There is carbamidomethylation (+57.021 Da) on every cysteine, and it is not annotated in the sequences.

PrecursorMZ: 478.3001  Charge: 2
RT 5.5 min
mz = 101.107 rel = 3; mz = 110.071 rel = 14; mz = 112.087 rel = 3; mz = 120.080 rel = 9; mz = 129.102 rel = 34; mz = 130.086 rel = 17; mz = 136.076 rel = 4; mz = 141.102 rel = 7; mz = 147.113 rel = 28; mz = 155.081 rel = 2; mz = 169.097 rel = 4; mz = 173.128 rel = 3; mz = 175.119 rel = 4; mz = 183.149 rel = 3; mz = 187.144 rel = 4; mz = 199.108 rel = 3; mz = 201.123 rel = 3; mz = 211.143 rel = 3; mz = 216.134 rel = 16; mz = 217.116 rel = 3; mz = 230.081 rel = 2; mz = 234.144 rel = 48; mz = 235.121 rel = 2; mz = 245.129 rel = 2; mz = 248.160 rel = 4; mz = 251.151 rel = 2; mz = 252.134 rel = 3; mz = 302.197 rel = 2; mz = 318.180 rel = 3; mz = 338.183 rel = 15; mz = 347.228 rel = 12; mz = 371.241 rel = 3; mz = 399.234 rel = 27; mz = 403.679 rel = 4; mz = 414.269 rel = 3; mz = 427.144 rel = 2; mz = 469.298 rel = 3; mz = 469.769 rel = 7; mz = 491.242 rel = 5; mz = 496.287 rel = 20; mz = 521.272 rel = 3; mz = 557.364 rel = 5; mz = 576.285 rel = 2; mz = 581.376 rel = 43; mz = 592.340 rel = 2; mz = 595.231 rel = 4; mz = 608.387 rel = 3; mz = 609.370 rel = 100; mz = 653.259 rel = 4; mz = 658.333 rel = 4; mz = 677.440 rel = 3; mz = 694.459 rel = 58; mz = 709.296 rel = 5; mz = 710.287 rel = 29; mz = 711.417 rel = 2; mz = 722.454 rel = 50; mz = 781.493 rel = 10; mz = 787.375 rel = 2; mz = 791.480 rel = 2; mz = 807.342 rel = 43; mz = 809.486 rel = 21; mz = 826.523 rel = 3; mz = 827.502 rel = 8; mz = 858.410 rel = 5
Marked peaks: imm. K (101.11), imm. R-NH3 (112.09), y1-H2O (129.10), y1-NH3 (130.09), y1 (147.11), internal-IS-CO (173.13), internal-PI-CO (183.15), internal-IS (201.12), internal-PI (211.14), y2-H2O (216.13), y2-NH3 (217.12), y2 (234.14), y3 (347.23), a3 (371.24), b3 (399.23), parent-H2O++ (469.30), b4 (496.29), y5 (557.36), a5 (581.38), b5-NH3 (592.34), b5 (609.37), a6 (694.46), b6 (722.45), a7 (781.49), b7-H2O (791.48), b7 (809.49)
Best hit: RLEPIISK - very high, 99%
Mods: none | Monoisotopic mass: 954.5862 Da | Mass error: -0.6 ppm | Intensity explained: 69% | Backbone bonds with an ion: 5 of 7 | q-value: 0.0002 | Residues whose order the peaks leave open: R1-E3

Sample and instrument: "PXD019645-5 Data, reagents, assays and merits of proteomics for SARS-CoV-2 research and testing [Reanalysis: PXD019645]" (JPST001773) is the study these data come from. Cell lysate digested and fractionated offline (about 48 fractions); fractions analysed by LC-MS/MS on an Orbitrap Fusion Lumos, processed with MaxQuant. Protease used: trypsin. Spectra from Orbitrap Fusion Lumos.